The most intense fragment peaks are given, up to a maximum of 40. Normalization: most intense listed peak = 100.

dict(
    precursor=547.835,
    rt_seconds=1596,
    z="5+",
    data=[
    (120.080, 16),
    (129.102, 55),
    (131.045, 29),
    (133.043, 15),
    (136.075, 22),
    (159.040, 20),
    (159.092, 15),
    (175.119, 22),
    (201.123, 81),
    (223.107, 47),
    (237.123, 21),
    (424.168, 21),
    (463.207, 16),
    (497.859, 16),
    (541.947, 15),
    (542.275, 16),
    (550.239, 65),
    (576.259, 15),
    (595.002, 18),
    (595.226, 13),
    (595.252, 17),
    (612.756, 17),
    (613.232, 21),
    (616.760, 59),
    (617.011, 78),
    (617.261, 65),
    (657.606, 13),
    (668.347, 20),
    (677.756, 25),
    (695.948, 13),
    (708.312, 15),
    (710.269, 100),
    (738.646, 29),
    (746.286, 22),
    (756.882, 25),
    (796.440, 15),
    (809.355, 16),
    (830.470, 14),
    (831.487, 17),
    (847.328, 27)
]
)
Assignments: 175.119: y1 +R, 463.207: y3 +QC(cam), 550.239: y4 +S, 710.269: y5 +C(cam), 847.328: y6 +H, 424.168: y6^2, 613.232: y9^2 +AC(cam)F, 677.756: y10^2 +E, 746.286: y11^2 +H, 497.859: y11^3, 657.606: y14^3 +RHW, 695.948: y15^3 +D, 738.646: y16^3 +K, 159.040: b1 +(carb)-D, 131.045: a1, 201.123: int(LS), 120.080: imm(F), 133.043: imm(C(cam)), 136.075: imm(Y), 159.092: imm(W)
Call: (carb)-DLSYKDRHWHEAC(cam)FHC(cam)SQC(cam)R (99%)
Formula: C114H163N39O35S3
Theoretical neutral mass: 2734.1336 Da
Explained intensity: 51%
Protein's organism: Homo sapiens
Precursor neutral mass: 2734.139 Da

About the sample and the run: The sample was obtained from Homo sapiens. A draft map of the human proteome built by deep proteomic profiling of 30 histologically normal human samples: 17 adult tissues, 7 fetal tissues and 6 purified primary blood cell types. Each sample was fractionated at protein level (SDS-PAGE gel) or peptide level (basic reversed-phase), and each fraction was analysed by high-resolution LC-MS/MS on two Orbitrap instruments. Conditions of this sample: clinical group: histologically normal; time: fetal; material: heart; extract: basic reversed-phase peptide fractionation; method: basic reversed-phase fractionation, LTQ Orbitrap Elite; fraction: 21. Protein cleavage by trypsin. Peptide fragmentation: HCD.